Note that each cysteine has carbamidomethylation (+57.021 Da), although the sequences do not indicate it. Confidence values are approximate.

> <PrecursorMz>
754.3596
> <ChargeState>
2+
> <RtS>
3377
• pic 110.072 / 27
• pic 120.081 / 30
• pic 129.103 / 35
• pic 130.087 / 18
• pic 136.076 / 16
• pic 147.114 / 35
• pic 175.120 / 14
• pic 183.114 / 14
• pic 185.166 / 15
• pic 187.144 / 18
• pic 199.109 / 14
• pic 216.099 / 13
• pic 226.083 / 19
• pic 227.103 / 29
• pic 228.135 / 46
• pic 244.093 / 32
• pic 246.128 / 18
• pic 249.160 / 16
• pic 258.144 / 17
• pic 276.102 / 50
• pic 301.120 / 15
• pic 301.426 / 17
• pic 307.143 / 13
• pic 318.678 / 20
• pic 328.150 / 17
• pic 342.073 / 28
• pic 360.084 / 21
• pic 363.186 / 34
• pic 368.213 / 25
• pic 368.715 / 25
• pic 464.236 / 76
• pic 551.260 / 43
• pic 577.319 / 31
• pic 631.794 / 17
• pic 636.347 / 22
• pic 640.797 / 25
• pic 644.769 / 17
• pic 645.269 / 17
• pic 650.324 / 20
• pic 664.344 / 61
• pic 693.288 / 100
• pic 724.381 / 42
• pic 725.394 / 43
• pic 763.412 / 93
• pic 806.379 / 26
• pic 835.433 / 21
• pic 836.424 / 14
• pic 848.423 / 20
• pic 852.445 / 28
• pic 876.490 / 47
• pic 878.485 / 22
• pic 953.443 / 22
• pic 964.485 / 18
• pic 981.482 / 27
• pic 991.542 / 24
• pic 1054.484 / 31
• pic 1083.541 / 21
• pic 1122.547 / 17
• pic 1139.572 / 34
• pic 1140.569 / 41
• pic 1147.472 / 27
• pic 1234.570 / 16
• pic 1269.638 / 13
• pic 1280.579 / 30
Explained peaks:
y1: 147.11
y2: 307.14
y6: 693.29
y7: 806.38
y8: 953.44
y9: 1054.48
y11: 1280.58
y11++: 640.80
b2: 228.14
y1-H2O: 129.10
y1-NH3: 130.09
y11-H2O++: 631.79
int(PET): 328.15
F immonium: 120.08
Leading candidate: INPETFLPSSDCK
Certainty: 0.99
Other contenders: none in contention
Error: +1.5 ppm; Cleavages seen: 7 of 12; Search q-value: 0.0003; Protein match: Calcium-activated chloride channel regulator 1 isoform X1 (clca1, A0AB32T148); Protein positions: 272-284; Precursor neutral mass: 1506.705 Da; Order taken from the database: I1-N2, P3-E4, P8-D11
Probable co-eluting peptide: LGEHNIVINEGTEQFITSEK/3 at m/z 753.38, with y3 363.19, y4 464.24, b5 551.26, y5 577.32, b6 664.34, b7 763.41, y7 852.45, b8 876.49

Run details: The biological source of the sample is Danio rerio. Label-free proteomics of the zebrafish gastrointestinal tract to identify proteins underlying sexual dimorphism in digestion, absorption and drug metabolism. GI tract homogenized in 1% SDS with sonication; proteins run ~2 cm into 12% SDS-PAGE, in-gel reduction, alkylation and trypsin digestion; peptides extracted with formic acid/acetonitrile; label-free LC-MS/MS on Q Exactive HF. Conditions of this sample: material: gastrointestinal tract. Digestion enzyme: trypsin. How were the spectra acquired? On Q Exactive HF, using HCD.